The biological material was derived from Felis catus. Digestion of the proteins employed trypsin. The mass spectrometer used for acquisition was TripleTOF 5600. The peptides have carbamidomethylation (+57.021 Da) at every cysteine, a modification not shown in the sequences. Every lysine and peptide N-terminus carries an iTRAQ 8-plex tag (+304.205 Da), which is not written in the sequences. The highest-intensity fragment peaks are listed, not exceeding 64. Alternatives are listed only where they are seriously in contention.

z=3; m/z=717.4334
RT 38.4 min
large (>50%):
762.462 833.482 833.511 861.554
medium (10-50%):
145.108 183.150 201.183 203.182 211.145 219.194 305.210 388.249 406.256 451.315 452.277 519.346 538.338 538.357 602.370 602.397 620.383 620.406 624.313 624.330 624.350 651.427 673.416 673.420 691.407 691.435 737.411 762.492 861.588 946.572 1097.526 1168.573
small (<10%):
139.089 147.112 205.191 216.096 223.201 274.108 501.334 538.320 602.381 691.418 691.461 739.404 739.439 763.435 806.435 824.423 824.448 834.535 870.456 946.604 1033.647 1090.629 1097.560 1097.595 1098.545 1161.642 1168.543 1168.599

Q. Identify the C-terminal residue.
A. K (lysine).

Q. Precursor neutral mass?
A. M = (m/z − 1.00728) × 3 = 2149.278 Da.

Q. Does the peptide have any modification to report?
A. No.

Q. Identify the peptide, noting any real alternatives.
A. TLTAAAISGAQPLLSK [99%]

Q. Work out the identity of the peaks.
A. 216.096 = internal SGA | 305.210 = whole tag | 406.256 = b1+ | 451.315 = y1+ | 501.334 = b2-H2O+ | 519.346 = b2+ | 538.357 = y2+ | 602.381 = b3-H2O+ | 620.383 = b3+ | 651.427 = y3+ | 673.420 = b4-H2O+ | 691.435 = b4+ | 762.462 = b5+ | 833.511 = b6+ | 861.554 = y5+ | 946.572 = b7+ | 1090.629 = b9+